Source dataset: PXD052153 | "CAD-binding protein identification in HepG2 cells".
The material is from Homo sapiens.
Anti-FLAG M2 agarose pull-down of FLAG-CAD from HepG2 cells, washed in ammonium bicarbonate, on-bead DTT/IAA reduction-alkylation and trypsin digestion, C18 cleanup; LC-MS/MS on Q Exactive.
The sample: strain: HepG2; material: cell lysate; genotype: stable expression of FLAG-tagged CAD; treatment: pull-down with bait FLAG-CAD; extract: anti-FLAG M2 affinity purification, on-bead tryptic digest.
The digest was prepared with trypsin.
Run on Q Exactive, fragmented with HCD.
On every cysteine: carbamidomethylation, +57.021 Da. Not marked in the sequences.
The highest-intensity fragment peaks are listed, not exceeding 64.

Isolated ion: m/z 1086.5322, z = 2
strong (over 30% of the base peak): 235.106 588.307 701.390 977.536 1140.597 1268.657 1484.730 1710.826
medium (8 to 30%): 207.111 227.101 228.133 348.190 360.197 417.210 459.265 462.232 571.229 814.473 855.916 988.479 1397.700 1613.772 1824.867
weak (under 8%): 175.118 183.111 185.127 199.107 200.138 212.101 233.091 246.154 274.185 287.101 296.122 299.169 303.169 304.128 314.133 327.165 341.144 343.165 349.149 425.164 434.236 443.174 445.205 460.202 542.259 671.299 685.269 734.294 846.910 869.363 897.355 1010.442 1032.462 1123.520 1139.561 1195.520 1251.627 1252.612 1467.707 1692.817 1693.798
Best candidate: YALNPESEQYYIIEVNAR (prob. 99%)
PTMs: none
Formula: C98H146N24O32
Calculated mass: 2171.0535 Da
Precursor error: -1.7 ppm
Cleavages seen: 16 of 17
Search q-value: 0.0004
Measured neutral mass: 2171.050 Da
Order taken from the database: Y1-A2
Ion assignments: [(1710.826, "y14"), (235.106, "b2"), (977.536, "y8"), (1484.730, "y12"), (1140.597, "y9"), (701.390, "y6"), (588.307, "y5"), (1268.657, "y10"), (814.473, "y7"), (207.111, "a2"), (855.916, "y14++"), (1397.700, "y11"), (459.265, "y4"), (348.190, "b3"), (360.197, "y3"), (227.101, "internal-PE"), (228.133, "internal-LN"), (462.232, "b4"), (1824.867, "y15"), (1613.772, "y13"), (571.229, "internal-PESEQ"), (314.133, "internal-PES"), (443.174, "internal-PESE"), (199.107, "internal-PE-CO"), (175.118, "y1"), (299.169, "internal-ALN"), (846.910, "y14-H2O++"), (671.299, "b6-NH3"), (200.138, "internal-LN-CO"), (734.294, "internal-PESEQY"), (1693.798, "y14-NH3"), (212.101, "internal-NP"), (434.236, "a4"), (341.144, "internal-NPE"), (246.154, "y2"), (1251.627, "y10-NH3"), (185.127, "internal-AL"), (445.205, "b4-NH3"), (1692.817, "y14-H2O"), (1467.707, "y12-NH3"), (296.122, "internal-PES-H2O"), (1032.462, "b9"), (542.259, "b5-NH3"), (1195.520, "b10")]